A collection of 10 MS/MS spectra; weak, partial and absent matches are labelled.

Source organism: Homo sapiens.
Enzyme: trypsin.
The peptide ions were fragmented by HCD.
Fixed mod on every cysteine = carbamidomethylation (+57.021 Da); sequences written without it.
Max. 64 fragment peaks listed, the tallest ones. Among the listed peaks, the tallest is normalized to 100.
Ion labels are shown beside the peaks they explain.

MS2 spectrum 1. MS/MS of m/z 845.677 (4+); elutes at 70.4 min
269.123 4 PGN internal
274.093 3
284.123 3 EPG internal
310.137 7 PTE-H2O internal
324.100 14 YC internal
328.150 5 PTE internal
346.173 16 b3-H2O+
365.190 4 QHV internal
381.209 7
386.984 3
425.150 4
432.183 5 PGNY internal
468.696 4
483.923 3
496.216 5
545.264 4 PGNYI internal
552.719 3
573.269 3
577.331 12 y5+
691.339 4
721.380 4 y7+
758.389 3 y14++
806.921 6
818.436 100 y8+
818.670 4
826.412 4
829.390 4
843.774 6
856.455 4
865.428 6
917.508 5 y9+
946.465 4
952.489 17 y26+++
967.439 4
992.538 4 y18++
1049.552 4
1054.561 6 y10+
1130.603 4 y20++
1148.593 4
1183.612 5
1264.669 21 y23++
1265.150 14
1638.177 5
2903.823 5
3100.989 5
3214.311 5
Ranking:
1) VTYCPTEPGNYIINIKFADQHVPGSPFSVK isolated at M+1 - strong
Mods: only the fixed ones; Explained intensity: 65%; From protein: Filamin-A (FLNA, P21333)

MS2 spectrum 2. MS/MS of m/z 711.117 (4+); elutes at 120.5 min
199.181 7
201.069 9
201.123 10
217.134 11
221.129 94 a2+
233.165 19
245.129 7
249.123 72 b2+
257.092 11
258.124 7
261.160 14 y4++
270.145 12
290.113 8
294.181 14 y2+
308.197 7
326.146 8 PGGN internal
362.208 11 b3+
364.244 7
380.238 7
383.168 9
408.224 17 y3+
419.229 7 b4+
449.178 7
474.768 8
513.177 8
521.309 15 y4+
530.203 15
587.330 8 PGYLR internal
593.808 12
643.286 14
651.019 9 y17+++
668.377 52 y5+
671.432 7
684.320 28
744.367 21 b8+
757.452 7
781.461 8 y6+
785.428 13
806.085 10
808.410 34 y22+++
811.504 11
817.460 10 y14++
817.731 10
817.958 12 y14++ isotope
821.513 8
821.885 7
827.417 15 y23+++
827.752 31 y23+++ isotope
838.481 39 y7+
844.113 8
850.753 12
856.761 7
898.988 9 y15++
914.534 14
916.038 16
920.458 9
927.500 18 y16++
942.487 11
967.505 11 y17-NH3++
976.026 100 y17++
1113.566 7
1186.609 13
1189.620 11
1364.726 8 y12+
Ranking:
1) TFIGPGGNM[Oxidation]PGYLRPETAQGIFLNFK - very strong
Mods: oxidation on M9; Explained intensity: 61%; From protein: Glycine--tRNA ligase (GARS1, P41250)

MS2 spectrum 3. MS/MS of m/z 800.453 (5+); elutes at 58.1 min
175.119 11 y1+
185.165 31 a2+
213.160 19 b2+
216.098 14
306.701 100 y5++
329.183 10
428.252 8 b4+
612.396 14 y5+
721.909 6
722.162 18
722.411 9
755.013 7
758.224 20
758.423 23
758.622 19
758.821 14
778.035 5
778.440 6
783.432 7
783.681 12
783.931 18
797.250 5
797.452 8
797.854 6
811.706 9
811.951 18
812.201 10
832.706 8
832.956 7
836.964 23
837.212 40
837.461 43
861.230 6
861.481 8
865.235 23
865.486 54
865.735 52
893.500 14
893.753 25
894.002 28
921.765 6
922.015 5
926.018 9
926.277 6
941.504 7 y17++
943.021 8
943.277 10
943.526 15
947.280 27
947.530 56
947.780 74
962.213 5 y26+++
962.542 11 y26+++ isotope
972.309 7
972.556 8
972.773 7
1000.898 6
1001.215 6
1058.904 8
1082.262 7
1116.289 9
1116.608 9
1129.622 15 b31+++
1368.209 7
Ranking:
1) IVSQLLTLMDGLKQRAHVIVMAATNRPNSIDPALRR - weak

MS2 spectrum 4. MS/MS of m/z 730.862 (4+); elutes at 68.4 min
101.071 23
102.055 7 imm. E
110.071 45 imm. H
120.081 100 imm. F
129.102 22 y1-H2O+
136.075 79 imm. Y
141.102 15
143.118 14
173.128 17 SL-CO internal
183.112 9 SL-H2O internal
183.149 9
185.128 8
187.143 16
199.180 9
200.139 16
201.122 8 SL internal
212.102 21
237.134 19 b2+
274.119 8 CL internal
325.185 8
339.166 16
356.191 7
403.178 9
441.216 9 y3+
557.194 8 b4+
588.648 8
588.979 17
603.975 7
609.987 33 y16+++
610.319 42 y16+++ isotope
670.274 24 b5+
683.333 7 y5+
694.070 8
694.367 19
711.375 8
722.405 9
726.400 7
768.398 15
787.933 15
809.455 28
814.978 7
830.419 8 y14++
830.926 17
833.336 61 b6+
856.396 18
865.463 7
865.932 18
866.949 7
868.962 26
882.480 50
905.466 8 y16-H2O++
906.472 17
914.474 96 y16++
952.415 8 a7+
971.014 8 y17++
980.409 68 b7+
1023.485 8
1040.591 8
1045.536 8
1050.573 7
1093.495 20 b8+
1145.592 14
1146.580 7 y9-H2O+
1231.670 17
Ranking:
1) VHCCLYFIPATGHSLRPLDIEFM[Oxidation]K - strong
Mods: oxidation on M23; Explained intensity: 57%; From protein: Septin-9 (SEPTIN9, Q9UHD8)

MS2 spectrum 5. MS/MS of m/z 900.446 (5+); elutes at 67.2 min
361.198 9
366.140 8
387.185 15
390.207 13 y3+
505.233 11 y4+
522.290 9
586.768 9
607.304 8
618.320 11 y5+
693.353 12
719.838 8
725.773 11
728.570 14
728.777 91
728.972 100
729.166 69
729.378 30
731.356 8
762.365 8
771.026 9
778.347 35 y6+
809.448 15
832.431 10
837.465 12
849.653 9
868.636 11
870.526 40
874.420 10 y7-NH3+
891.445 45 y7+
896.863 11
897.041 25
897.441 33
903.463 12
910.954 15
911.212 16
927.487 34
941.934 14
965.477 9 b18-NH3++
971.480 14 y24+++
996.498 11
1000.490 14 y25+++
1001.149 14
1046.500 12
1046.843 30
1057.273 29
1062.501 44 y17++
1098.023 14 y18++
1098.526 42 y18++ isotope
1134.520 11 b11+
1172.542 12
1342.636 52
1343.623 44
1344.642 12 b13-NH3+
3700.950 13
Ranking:
1) CLKDGAGDVAFVKHSTIFENLANKADRDQYELLCLDNTR isolated at M+1 - strong
Mods: only the fixed ones; Explained intensity: 24%; From protein: Serotransferrin (TF, P02787)

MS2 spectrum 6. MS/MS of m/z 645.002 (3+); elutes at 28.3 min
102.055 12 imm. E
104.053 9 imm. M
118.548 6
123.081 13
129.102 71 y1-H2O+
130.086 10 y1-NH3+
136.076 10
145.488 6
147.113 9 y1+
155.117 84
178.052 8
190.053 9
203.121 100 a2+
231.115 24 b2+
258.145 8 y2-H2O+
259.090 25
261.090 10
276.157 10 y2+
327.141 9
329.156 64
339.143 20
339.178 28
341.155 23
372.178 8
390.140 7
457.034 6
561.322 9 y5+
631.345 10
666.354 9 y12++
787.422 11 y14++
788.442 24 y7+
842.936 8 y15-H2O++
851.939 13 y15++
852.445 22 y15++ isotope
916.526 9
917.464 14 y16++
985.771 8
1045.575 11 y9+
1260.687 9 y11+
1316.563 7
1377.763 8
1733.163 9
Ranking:
1) VMEEIASQEKNITALEK - very strong
Mods: none; Explained intensity: 50%; From protein: Tektin-1 (TEKT1, Q969V4)

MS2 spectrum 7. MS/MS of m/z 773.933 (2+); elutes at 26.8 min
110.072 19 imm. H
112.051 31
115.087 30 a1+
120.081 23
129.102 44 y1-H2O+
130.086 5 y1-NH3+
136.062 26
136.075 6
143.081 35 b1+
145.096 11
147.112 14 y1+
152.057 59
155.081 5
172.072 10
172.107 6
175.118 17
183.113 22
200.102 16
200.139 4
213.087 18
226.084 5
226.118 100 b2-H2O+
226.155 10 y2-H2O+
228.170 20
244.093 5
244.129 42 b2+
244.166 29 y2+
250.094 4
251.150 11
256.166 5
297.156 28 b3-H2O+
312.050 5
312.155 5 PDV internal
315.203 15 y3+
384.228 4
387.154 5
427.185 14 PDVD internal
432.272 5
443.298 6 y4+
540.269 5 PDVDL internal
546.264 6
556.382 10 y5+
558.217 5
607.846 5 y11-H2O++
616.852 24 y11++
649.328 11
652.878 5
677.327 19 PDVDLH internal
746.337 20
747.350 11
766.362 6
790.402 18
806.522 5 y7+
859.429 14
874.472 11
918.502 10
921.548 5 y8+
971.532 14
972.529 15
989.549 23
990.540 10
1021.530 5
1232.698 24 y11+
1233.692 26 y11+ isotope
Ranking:
1) [Carbamyl]-VTAPDVDLHLKAPK - very strong
Mods: carbamylation on the N-terminus; Explained intensity: 51%; From protein: Neuroblast differentiation-associated protein AHNAK (AHNAK, Q09666)

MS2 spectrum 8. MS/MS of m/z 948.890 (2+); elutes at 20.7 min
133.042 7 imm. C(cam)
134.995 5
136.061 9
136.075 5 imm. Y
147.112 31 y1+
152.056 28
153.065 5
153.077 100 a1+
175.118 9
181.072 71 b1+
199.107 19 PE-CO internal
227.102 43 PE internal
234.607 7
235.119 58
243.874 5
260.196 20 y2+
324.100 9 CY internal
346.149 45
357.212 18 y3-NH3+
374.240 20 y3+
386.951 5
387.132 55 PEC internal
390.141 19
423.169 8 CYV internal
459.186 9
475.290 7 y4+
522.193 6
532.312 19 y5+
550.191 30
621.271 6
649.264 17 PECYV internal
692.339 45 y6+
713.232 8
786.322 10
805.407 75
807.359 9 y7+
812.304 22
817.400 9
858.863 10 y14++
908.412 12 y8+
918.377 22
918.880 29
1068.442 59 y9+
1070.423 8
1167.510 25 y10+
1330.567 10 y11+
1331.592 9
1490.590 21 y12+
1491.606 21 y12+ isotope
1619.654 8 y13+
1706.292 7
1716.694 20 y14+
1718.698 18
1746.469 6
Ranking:
1) [Carbamyl]-HPECYVCTDCGTNLK - very strong
Mods: carbamylation on the N-terminus; Explained intensity: 60%; From protein: PDZ and LIM domain protein 1 (PDLIM1, O00151)

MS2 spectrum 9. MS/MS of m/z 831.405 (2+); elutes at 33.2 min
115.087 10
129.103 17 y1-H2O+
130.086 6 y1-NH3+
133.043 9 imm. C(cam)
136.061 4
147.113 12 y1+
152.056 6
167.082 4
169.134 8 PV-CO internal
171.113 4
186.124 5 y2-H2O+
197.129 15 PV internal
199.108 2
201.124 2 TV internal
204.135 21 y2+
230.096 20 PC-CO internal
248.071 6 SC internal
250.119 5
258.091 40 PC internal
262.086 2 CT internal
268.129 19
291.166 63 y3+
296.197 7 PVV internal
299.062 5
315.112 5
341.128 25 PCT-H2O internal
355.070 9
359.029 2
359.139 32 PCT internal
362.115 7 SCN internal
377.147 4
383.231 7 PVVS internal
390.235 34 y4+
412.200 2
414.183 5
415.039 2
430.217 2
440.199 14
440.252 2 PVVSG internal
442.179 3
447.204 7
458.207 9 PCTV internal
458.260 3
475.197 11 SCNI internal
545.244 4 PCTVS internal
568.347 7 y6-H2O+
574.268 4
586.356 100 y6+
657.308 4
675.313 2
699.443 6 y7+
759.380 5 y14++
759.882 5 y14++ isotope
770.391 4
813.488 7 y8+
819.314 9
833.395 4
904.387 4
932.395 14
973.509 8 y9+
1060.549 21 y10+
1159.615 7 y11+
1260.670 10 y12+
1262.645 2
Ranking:
1) [Carbamyl]-TPCTVSCNIPVVSGK - very strong
Mods: carbamylation on the N-terminus; Explained intensity: 76%; From protein: Fibrinogen beta chain (FGB, P02675)

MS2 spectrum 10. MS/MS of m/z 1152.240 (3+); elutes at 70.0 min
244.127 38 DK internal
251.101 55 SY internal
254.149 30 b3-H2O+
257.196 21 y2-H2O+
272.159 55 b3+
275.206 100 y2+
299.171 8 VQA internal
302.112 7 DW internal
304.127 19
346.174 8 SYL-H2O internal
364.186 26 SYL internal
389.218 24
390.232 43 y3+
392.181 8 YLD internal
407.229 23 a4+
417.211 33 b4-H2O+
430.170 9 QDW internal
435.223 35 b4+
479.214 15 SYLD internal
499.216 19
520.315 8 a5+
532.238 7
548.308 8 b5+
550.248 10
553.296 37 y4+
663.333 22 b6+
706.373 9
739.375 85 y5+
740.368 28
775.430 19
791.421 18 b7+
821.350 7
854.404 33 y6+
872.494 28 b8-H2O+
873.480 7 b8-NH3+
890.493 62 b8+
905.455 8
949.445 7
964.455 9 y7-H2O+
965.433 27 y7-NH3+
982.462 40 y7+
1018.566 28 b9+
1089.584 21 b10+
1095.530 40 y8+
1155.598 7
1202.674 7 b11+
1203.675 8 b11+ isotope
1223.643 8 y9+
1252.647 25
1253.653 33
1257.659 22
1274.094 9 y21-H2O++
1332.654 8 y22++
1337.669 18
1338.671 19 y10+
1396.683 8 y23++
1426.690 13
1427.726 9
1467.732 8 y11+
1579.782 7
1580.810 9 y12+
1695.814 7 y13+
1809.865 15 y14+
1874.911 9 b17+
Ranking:
1) LASYLDKVQALEEANNDLEN[Deamidated]KIQDWYDKK - strong
2) LASYLDKVQALEEANNDLENKIQDWYDKK isolated at M+1 - very weak
The 1 Da shift has two readings: isotope or deamidation.
Mods: deamidation on N20; Explained intensity: 79%; From protein: Keratin, type I cytoskeletal 9 (KRT9, P35527)